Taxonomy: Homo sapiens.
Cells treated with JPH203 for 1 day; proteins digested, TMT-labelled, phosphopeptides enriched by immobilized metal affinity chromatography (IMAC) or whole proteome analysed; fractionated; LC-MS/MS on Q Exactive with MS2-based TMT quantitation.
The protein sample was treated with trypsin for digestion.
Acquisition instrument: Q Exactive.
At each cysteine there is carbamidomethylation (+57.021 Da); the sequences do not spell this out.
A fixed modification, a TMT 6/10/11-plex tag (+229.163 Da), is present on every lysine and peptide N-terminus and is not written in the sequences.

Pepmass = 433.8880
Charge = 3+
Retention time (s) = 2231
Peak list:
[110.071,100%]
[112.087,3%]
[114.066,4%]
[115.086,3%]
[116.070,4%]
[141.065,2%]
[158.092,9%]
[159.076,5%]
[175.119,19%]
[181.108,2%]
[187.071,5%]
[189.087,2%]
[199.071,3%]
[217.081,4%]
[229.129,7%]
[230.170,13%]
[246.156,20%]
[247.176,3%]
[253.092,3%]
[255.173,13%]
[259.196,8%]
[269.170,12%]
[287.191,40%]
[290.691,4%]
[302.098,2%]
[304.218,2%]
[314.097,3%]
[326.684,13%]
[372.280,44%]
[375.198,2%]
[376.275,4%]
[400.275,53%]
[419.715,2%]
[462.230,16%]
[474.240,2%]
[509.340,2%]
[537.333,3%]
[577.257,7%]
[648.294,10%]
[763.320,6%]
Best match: GIHDADSEAR (confidence 0.99)
Mods: only the fixed ones
Formula: C50[13C]4H87N16[15N]O20
Calculated monoisotopic mass: 1298.6418 Da
Precursor mass error: +0.3 ppm
Explained intensity: 90%
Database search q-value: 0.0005
Source protein: CLIP-associating protein 1 (CLASP1, Q7Z460)
Organism: Homo sapiens
Neutral mass: 1298.642 Da
Matched peaks: 110.071 -> imm. H; 400.275 -> b2; 372.280 -> a2; 287.191 -> b1; 246.156 -> y2; 175.119 -> y1; 462.230 -> y4; 230.170 -> tag ion; 326.684 -> b4++; 269.170 -> b3++; 648.294 -> y6; 158.092 -> y1-NH3; 259.196 -> a1; 577.257 -> y5; 229.129 -> y2-NH3; 763.320 -> y7; 187.071 -> DA internal; 159.076 -> DA-CO internal; 217.081 -> SE internal; 112.087 -> imm. R-NH3; 537.333 -> b3; 199.071 -> SE-H2O internal; 253.092 -> HD internal; 419.715 -> b6++; 302.098 -> DAD internal; 509.340 -> a3; 189.087 -> SE-CO internal; 375.198 -> y3